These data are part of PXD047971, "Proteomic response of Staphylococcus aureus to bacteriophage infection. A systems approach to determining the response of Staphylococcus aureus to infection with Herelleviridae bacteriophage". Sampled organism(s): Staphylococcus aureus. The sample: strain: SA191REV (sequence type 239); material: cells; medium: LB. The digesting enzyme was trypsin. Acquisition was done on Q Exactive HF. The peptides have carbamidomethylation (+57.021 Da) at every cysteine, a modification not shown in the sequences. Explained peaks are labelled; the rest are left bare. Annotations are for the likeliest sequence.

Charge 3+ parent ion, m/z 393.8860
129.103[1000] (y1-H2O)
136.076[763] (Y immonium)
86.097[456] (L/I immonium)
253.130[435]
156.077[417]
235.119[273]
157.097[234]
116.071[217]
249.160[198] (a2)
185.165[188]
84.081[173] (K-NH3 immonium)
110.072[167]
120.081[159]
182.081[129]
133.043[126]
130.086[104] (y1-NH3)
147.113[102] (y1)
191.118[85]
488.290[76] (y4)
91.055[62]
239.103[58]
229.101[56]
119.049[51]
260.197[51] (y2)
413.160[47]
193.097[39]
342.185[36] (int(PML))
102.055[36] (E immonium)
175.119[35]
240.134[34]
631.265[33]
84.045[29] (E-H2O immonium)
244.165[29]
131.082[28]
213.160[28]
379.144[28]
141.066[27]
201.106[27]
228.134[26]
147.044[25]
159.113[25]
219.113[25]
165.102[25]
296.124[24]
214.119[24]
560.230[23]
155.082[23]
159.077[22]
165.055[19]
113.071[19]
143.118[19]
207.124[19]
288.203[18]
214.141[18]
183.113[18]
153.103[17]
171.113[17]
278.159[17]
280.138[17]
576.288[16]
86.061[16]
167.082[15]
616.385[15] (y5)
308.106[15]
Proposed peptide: YIGTEKPMLK, 0.90
Chemical formula: C54H90N12O15S
Cleavages seen: 4 of 9
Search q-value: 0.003